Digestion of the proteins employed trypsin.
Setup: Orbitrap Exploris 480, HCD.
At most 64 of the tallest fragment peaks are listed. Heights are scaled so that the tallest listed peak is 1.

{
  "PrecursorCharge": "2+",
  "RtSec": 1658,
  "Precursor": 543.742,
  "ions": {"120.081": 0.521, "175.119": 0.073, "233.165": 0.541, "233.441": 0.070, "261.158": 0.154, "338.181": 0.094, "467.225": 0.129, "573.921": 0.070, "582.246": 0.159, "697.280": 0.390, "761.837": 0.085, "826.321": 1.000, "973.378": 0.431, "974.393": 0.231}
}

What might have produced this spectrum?
LFEDDEYR 99%

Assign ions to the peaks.
826.321 y6
233.165 a2
120.081 immonium F
973.378 y7
697.280 y5
582.246 y4
261.158 b2
467.225 y3
338.181 y2
175.119 y1

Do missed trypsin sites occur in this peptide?
Missed cleavages: none.